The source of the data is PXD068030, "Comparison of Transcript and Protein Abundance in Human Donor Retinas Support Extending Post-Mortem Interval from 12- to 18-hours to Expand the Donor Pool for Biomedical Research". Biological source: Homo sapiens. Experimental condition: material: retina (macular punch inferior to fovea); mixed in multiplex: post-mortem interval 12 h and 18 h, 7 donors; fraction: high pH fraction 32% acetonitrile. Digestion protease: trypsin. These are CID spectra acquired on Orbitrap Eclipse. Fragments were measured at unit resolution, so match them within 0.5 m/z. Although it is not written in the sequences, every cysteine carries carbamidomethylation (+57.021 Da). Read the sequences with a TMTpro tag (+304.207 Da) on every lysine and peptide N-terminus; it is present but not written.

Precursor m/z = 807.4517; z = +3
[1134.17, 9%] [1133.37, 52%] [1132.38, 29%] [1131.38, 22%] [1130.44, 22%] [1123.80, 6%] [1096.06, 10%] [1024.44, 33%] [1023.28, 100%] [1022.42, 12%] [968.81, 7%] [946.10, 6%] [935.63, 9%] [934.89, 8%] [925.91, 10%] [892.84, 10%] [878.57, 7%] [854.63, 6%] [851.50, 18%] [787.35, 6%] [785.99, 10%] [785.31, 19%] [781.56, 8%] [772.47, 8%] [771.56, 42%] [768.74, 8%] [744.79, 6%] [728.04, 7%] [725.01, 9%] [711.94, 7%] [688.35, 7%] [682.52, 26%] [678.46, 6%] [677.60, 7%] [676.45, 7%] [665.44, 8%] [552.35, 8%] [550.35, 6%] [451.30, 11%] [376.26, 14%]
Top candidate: APPCEYKDWLTK (firm, 99%)
Modifications: only the fixed ones | Theoretical neutral mass: 2419.3391 Da | Matched intensity: 41% | Bond coverage: 8 of 11 | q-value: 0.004 | Source protein: DNA-dependent protein kinase catalytic subunit (PRKDC, P78527) | Taxon: Homo sapiens | Neutral mass: 2419.333 Da
Identified fragments: 376.26 -> b1 | 451.30 -> y1 | 665.44 -> y3 | 682.52 -> y11+++ | 728.04 -> b7++ | 781.56 -> y7++ | 785.31 -> b8++ | 851.50 -> y4 | 878.57 -> b9++ | 925.91 -> y9++ or b10-H2O++ | 934.89 -> b10++ | 1022.42 -> b6 | 1023.28 -> y11++